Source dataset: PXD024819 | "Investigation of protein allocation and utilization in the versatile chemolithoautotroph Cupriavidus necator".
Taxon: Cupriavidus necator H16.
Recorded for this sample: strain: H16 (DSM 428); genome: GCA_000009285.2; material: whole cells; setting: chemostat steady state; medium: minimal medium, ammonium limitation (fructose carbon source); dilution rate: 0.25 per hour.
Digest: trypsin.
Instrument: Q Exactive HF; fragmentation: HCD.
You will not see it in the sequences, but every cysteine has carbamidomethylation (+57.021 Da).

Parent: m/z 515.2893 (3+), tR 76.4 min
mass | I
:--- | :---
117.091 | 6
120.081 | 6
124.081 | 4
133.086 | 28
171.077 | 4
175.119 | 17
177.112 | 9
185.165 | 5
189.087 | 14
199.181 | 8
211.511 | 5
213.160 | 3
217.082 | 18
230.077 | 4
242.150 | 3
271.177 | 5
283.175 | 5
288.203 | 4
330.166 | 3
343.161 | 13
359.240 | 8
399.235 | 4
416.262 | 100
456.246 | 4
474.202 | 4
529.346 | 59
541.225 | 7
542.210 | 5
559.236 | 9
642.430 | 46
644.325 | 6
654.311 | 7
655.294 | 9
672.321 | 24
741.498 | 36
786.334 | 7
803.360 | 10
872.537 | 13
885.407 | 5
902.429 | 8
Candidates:
#1 SEIDNIMVLLGALR [very strong]
Modified residues: none; Elemental formula: C67H118N18O21S; Calculated monoisotopic mass: 1542.8440 Da; Precursor error: +1.4 ppm; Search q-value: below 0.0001; Observed mass: 1542.846 Da; Stretches of unproven order: S1-E2, D4-N5
Marked peaks: y(1)+ = 175.119, internal-VL-CO = 185.165, a(2)+ = 189.087, internal-VL = 213.160, b(2)+ = 217.082, internal-DN = 230.077, internal-LGA = 242.150, y(2)-NH3+ = 271.177, y(2)+ = 288.203, b(3)+ = 330.166, internal-IDN = 343.161, y(3)+ = 359.240, y(4)-NH3+ = 399.235, y(4)+ = 416.262, internal-IDNI = 456.246, internal-DNIM = 474.202, y(5)+ = 529.346, b(5)-H2O+ = 541.225, b(5)-NH3+ = 542.210, b(5)+ = 559.236, y(6)+ = 642.430, a(6)+ = 644.325, b(6)-H2O+ = 654.311, b(6)-NH3+ = 655.294, b(6)+ = 672.321, y(7)+ = 741.498, b(7)-NH3+ = 786.334, b(7)+ = 803.360, y(8)+ = 872.537, b(8)-NH3+ = 885.407, b(8)+ = 902.429